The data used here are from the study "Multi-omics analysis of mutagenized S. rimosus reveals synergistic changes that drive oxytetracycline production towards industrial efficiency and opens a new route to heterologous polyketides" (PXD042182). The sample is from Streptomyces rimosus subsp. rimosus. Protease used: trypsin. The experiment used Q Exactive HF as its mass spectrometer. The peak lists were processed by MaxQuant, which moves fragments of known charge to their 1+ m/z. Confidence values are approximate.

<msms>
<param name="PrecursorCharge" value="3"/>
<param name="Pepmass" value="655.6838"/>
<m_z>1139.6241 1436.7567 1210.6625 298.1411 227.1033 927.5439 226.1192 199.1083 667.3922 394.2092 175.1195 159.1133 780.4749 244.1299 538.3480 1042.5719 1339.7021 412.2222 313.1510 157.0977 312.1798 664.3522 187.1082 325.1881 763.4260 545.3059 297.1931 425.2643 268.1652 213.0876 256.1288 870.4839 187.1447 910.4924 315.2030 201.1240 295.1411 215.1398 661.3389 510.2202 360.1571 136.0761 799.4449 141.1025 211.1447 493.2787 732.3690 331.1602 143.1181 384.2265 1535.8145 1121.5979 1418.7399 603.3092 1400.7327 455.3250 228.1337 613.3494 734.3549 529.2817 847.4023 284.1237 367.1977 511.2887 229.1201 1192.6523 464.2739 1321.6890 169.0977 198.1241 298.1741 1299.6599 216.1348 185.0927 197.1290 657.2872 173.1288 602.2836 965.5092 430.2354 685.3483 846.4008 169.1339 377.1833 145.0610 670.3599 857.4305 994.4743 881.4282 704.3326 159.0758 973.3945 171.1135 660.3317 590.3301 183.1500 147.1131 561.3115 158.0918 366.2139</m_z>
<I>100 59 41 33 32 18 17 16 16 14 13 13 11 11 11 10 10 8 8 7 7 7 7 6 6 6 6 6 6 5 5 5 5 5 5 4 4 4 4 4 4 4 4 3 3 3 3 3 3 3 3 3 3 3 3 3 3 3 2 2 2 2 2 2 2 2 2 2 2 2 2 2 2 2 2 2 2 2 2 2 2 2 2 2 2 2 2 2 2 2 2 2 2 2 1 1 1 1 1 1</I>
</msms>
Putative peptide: VGSVSVPEAPDFLELLHR
Probability: 0.99
Elemental formula: C89H141N23O27
Mass error: -3.6 ppm
Share of listed intensity explained: 75%
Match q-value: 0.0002
Source protein: Branched-chain amino acid aminotransferase (SRIMR7_35920, A0ABY3ZCF4)
Protein positions: 240-257
Residues the ladder does not order: V1-G2, V4-S5
Peak identities:
1139.6241  y9
1436.7567  y12
1210.6625  y10
298.1411  internal-PEA
227.1033  internal-PE
927.5439  y7
226.1192  b3-H2O
199.1083  internal-PE-CO
667.3922  y5
175.1195  y1
159.1133  internal-SV-CO
780.4749  y6
244.1299  b3
538.3480  y4
1042.5719  y8
1339.7021  y11
412.2222  b5-H2O
157.0977  b2
312.1798  y2
187.1082  internal-SV
325.1881  b4-H2O
425.2643  y3
213.0876  internal-PD
510.2202  internal-PEAPD
360.1571  internal-PDF
141.1025  internal-AP-CO
493.2787  internal-ELLH
331.1602  internal-GSVS
1535.8145  y13
1418.7399  y12-H2O
284.1237  internal-APD
511.2887  b6-H2O
1192.6523  y10-H2O
464.2739  y7++
1321.6890  y11-H2O
169.0977  internal-AP
216.1348  a3
185.0927  internal-PD-CO
197.1290  internal-VP
657.2872  internal-PEAPDF
602.2836  internal-PDFLE
430.2354  b5
169.1339  internal-VP-CO
145.0610  internal-GS
670.3599  y11++
561.3115  y9-H2O++
158.0918  y1-NH3